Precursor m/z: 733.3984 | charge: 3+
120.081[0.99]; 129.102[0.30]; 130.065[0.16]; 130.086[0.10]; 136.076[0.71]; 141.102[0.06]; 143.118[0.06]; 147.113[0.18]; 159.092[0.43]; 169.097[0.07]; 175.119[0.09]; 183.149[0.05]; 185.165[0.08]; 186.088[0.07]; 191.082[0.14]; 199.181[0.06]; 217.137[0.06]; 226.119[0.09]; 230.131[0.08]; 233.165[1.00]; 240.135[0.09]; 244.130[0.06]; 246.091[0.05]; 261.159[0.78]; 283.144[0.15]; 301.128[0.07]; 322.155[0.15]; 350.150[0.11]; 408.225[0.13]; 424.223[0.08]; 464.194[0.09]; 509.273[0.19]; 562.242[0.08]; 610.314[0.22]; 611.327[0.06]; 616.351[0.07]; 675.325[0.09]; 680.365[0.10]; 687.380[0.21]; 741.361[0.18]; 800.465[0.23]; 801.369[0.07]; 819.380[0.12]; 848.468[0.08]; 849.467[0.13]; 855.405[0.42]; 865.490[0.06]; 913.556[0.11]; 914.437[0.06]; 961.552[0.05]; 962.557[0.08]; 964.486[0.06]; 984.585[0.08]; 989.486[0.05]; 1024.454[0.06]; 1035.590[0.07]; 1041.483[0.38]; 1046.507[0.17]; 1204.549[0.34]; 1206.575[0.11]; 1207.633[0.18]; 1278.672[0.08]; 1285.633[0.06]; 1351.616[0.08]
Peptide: HGGFYLGSIGGPAAILAQNNIK [98%]
Modifications: none; Formula: C100H156N28O28; Observed mass: 2197.173 Da; Residues the ladder does not order: H1-Y5, G7-S8, I9-G10, P12-A13, A17-I21
Interpreted peaks:
  147.11 y1+
  687.38 y6+
  800.47 y7+
  913.56 y8+
  984.59 y9+
  562.24 b5+
  675.33 b6+
  819.38 b8+
  989.49 b10+
  1046.51 b11+
  1285.63 b14+
  129.10 y1-H2O+
  130.09 y1-NH3+
  801.37 b8-H2O+
  226.12 int GPA
  240.14 int PAA
  424.22 int FYL
  120.08 immonium F
  136.08 immonium Y

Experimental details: Proteolysis was carried out with trypsin. Instrument and fragmentation method: Q Exactive HF, HCD.